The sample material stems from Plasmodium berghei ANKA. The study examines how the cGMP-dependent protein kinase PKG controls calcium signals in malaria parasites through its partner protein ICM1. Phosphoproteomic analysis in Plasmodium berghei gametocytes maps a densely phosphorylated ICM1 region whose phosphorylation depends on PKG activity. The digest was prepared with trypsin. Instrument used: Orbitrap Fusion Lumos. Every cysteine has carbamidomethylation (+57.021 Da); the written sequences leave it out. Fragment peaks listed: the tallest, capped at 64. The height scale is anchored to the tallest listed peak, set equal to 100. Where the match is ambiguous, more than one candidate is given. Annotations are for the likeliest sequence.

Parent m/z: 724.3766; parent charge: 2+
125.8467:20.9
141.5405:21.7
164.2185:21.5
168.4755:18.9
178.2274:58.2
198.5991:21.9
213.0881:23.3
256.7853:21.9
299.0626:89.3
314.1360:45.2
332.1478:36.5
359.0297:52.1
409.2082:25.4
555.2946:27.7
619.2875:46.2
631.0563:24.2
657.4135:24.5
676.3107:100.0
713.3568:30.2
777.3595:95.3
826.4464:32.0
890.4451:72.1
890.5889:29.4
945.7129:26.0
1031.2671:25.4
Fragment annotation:
619.2875  y6
676.3107  y7 +G
777.3595  y8 +T
890.4451  y9 +L
332.1478  b3 +ETT
555.2946  y6-CH4SO
713.3568  y8-CH4SO
826.4464  y9-CH4SO
213.0881  b2-H2O
314.1360  b3-H2O
Best match: ETTLLLTGPNM[+15.9949]GGK [highly likely, 90%]
Calculated mass: 1446.7388 Da | Mass error: -0.1 ppm | Bonds covered: 5 of 13 | From protein: DNA mismatch repair protein (PBANKA_1105100, A0A509ALY4) | Protein positions: 1000-1013 | Measured neutral mass: 1446.739 Da | Residues whose order the peaks leave open: E1-T3, P9-K14